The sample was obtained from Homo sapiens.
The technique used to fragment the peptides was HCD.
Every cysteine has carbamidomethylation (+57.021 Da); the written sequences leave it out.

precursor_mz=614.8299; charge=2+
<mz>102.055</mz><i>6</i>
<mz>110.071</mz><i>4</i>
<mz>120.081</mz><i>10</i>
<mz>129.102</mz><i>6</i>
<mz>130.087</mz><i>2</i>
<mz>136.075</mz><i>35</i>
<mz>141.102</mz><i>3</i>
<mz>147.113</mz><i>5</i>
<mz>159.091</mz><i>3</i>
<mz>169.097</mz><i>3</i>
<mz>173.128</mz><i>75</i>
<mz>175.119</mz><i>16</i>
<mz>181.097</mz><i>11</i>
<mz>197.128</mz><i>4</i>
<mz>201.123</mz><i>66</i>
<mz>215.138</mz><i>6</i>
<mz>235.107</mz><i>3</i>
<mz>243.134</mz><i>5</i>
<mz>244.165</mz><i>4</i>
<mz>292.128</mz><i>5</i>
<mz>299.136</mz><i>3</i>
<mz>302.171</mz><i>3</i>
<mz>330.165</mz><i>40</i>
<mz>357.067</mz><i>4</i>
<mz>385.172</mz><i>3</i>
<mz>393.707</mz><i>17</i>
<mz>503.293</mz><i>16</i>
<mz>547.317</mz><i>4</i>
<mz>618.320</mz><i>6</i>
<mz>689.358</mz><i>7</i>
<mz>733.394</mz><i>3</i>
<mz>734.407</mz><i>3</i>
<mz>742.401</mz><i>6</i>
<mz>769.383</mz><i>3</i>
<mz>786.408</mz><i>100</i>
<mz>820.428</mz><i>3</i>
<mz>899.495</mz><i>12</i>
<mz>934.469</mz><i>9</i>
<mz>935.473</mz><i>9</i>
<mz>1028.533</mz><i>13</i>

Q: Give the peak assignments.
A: y1 +R 175.119, y4 +TVQ 503.293, y5 +D 618.320, y6 +A 689.358, y7 +P 786.408, y7 2+ 393.707, y8 +L 899.495, y9 +E 1028.533, b2 +SL 201.123, b3 +E 330.165, y7-NH3 769.383, a2 173.128, a3 302.171, PA-CO internal 141.102, PA internal 169.097, LE-CO internal 215.138, LE internal 243.134, PADT internal 385.172, immonium E 102.055

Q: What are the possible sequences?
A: SLELPADTVQR, probability 0.99

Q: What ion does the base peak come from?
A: m/z 786.408 is y7: the last 7 residues (PADTVQR), charge 1+.

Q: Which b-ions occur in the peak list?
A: b2 and b3.

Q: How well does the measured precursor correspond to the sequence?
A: The theoretical value, m/z 614.8302, yields a relative error of -0.5 ppm.

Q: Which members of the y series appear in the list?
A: y1, y4, y5, y6, y7, y8 and y9.